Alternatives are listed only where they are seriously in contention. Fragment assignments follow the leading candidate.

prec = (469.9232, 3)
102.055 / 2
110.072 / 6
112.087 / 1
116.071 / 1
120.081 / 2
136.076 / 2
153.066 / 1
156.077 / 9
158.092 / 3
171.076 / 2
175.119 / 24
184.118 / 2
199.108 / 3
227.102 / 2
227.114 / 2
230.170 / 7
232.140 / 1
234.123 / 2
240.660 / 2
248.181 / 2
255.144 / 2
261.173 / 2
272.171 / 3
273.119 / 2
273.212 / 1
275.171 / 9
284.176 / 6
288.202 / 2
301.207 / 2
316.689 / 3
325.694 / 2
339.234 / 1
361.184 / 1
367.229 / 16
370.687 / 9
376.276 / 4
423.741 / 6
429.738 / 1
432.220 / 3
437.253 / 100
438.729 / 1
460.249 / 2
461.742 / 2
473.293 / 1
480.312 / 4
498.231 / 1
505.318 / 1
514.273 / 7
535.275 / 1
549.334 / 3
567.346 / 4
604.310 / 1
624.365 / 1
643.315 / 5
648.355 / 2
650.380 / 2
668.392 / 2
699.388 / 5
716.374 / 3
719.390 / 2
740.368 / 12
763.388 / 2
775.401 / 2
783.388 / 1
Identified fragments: 175.119 = y(1) +R; 272.171 = y(2) +P; 514.273 = y(4) +NQ; 643.315 = y(5) +E; 740.368 = y(6) +P; 370.687 = y(6)++; 367.229 = b(1) +[TMT6plex]-H; 184.118 = b(1)++; 480.312 = b(2) +L; 240.660 = b(2)++; 567.346 = b(3) +S; 284.176 = b(3)++; 668.392 = b(4) +T; 158.092 = y(1)-NH3; 255.144 = y(2)-NH3; 549.334 = b(3)-H2O; 275.171 = b(3)-H2O++; 650.380 = b(4)-H2O; 325.694 = b(4)-H2O++; 339.234 = a(1); 102.055 = Imm-E; 110.072 = Imm-H; 112.087 = Imm-R-NH3; 230.170 = intact tag
Match: [TMT6plex]-HLSTPENQPR - 0.99
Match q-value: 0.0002 | From protein: Plasma-membrane proton-efflux P-type ATPase (E8L03_08600, A0ABX6NEG7) | Protein positions: 805-814 | Taxon: Oceanidesulfovibrio marinus

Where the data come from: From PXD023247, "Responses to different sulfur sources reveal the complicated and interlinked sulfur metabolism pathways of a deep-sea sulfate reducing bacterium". Sample from Oceanidesulfovibrio marinus. Sample conditions: run type: fraction series; strain: CS1; material: cells. enzyme=trypsin. Instrument: Q Exactive Plus, HCD.